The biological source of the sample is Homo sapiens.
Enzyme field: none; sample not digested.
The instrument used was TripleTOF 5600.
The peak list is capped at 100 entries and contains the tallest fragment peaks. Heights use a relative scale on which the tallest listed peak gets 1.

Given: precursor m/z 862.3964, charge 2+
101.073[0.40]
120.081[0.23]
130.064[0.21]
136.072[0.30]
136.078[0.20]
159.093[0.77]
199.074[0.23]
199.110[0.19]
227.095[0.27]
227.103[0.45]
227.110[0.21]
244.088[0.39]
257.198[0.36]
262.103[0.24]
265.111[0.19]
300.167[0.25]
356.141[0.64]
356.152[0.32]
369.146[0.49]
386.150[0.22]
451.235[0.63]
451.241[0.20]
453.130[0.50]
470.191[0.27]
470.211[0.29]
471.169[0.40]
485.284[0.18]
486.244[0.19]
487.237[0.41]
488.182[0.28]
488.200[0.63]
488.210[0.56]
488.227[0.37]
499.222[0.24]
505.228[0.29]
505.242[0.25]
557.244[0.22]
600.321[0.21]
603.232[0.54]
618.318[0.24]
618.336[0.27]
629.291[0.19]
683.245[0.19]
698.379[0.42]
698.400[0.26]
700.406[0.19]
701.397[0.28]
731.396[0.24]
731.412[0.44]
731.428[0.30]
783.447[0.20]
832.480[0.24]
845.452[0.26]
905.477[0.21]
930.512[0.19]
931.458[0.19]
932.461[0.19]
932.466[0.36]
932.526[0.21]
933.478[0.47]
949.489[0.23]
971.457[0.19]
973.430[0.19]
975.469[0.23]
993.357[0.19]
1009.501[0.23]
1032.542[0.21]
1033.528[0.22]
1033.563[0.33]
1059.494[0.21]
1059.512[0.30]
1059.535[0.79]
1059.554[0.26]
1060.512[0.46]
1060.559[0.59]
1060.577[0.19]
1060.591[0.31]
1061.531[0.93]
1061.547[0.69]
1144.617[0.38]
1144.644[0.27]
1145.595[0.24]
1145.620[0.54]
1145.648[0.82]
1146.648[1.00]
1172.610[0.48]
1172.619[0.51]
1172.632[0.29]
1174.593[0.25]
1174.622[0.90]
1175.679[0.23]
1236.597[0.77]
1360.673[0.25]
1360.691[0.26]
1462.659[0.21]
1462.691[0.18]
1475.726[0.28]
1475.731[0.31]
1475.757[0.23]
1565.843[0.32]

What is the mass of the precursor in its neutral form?
Take the m/z, subtract 1.00728, multiply what remains by 2, and you get 1722.778 Da.

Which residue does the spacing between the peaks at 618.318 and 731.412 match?
The gap amounts to 113.094; the matching residue is leucine or isoleucine (L/I) at residue mass 113.084.

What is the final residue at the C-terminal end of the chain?
N (asparagine).

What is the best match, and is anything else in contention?
FNKDLLTCWDPEEN (99%)

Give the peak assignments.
[(262.103, "y2"), (488.200, "y4"), (603.232, "y5"), (993.357, "y8"), (505.242, "b4"), (618.318, "b5"), (731.412, "b6"), (832.480, "b7"), (1236.597, "b10"), (1462.659, "b12"), (244.088, "y2-18"), (470.191, "y4-18"), (471.169, "y4-17"), (487.237, "b4-18"), (488.210, "b4-17"), (600.321, "b5-18"), (356.141, "internal PEE"), (120.081, "immonium F"), (159.093, "immonium W")]